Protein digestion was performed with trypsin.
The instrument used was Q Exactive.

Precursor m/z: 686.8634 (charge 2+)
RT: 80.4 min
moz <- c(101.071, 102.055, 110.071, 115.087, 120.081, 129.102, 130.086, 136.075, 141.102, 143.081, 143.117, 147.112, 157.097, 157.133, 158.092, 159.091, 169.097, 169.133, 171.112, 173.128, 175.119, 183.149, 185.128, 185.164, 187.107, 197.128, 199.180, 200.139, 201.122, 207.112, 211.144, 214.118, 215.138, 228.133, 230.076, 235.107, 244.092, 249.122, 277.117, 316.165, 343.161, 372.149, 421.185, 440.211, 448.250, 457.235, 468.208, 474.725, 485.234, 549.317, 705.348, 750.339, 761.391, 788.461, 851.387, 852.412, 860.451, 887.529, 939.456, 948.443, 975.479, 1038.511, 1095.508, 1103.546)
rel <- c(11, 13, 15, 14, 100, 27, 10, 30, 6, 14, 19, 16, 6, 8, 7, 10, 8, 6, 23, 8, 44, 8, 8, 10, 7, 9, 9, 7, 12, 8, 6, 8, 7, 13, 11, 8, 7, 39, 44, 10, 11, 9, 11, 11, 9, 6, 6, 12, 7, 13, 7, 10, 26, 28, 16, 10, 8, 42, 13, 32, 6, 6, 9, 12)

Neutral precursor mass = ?
By the relation M = (m/z − 1.00728) × 2, M is 1371.712 Da.

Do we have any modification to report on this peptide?
No reportable modification.

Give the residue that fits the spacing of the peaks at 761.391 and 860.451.
The distance between the peaks is 99.060, which fits the residue mass of valine (V), 99.068.

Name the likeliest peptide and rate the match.
* GLVGADVPDFLNR: 0.99

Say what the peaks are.
immonium F at 120.081, y(1) at 175.119, y(6) at 761.391, b(2) at 171.112, a(2) at 143.117, VGA internal at 228.133, y(4) at 549.317, y(10) at 1103.546, VGAD internal at 343.161, y(7) at 860.451, y(1)-NH3 at 158.092, GAD internal at 244.092, y(8) at 975.479
Probable second peptide in the scan: AADNIVTQVLTAR (2+, m/z 686.38): b(2) at 143.081, b(4) at 372.149, b(5) at 485.234, y(7) at 788.461, y(8) at 887.529